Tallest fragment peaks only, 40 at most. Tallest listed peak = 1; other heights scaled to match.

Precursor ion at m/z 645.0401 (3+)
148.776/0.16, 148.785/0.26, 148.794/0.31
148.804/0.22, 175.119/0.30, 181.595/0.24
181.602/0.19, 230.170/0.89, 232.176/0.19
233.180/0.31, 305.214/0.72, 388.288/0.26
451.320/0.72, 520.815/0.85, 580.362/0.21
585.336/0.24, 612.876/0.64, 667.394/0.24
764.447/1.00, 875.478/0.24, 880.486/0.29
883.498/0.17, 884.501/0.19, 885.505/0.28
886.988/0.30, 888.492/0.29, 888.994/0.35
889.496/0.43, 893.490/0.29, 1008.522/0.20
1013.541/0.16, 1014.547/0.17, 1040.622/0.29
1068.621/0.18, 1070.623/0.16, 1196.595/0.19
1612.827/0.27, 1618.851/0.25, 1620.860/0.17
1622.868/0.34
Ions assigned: 764.447 = y4, 520.815 = b4²⁺, 305.214 = cleaved tag, 451.320 = y1, 1040.622 = b4, 893.490 = y5, 667.394 = y3, 875.478 = y5-H2O, 585.336 = b5²⁺, 580.362 = y2, 1008.522 = y6, 1196.595 = y8
Rank 1: [TMTpro]-K[TMTpro]STDEPSEK[TMTpro], almost certain
Mods: a TMTpro tag on the N-terminus, a TMTpro tag on K1 and a TMTpro tag on K9
Error: -0.0 ppm
Bond coverage: 7 of 8
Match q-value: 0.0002
Protein match: Fructose-1,6-bisphosphatase 1 (Fbp1, Q9QXD6)

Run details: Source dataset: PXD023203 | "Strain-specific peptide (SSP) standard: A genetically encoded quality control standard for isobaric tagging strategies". Sample organism: Mus musculus. Conditions of this sample: material: liver; mixed channels: liver from 8 mouse strains (129S1/SvImJ, A/J, C57BL/6J, CAST/EiJ, NOD/ShiLtJ, NZO/HlLtJ, PWK/PhJ, WSB/EiJ). Enzymatic digestion was performed using trypsin. The spectra come from Orbitrap Eclipse, and fragmentation was by HCD.